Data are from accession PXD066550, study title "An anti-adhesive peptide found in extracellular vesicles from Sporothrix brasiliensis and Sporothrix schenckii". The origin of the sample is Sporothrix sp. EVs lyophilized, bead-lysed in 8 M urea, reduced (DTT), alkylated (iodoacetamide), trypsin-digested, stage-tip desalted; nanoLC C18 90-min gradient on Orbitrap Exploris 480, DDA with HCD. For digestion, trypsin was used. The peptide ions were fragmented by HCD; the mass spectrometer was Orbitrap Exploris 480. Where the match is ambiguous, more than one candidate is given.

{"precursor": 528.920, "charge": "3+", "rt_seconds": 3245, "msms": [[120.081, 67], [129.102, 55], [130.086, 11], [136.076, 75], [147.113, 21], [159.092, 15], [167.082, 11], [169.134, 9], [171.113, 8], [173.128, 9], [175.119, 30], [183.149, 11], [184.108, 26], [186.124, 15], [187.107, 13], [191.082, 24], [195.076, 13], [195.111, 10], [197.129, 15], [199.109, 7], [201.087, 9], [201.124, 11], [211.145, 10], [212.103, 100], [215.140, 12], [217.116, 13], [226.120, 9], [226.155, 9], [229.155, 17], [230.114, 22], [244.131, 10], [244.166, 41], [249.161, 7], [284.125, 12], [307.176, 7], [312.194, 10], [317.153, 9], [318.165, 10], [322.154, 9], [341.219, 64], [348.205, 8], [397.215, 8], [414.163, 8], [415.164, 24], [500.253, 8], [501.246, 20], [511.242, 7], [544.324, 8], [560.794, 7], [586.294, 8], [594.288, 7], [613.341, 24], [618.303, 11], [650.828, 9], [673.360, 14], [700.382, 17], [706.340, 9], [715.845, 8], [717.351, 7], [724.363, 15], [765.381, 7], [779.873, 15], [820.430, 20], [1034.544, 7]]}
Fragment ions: 120.081 = imm. F; 136.076 = imm. Y; 159.092 = imm. W; 175.119 = y_1; 322.154 = a_2; 544.324 = y_4; 560.794 = y_9²⁺; 618.303 = y_10²⁺; 673.360 = y_5; 820.430 = y_6
Best candidate: YWDGDKFEQIQR (confidence 0.99)
Modified residues: none; Chemical formula: C72H101N19O22; Monoisotopic mass: 1583.7369 Da; Explained intensity: 23%; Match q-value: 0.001; Observed mass: 1583.738 Da; Residues the ladder does not order: Y1-W2, G4-K6, Q9-Q11